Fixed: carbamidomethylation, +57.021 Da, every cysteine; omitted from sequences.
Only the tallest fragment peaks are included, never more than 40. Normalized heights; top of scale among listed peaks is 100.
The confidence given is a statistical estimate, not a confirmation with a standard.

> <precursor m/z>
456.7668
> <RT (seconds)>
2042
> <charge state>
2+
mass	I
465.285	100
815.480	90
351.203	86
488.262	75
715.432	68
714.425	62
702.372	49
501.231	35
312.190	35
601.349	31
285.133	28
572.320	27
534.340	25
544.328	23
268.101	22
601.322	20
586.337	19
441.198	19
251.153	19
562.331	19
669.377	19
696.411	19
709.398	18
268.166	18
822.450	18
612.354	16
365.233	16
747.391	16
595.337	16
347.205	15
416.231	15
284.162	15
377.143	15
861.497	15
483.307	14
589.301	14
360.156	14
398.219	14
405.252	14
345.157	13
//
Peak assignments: 312.19 b3; 351.20 y3; 398.22 int(LHF); 488.26 y4; 534.34 a5; 544.33 b5-H2O; 562.33 b5; 601.35 y5; 709.40 b6; 714.43 y6; 815.48 y7
Possible peptides:
- PTILHFGK (prob. 99%)
Chemical formula: C44H69N11O10
Calculated mass: 911.5229 Da
Precursor mass error: -4.2 ppm
Explained intensity: 41%
Backbone bonds with an ion: 6 of 7
Protein: Carboxymethylenebutenolidase (CCNA_00510, A0A0H3C5K6)
Taxon: Caulobacter vibrioides
Cleavage: one end was not made by the enzyme

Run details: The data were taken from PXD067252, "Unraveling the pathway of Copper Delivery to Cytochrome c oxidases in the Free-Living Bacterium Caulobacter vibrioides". Taxon: Caulobacter vibrioides NA1000. Sample details: strain: NA1000; material: whole cells. Proteolysis was carried out with trypsin. Acquired on timsTOF Pro.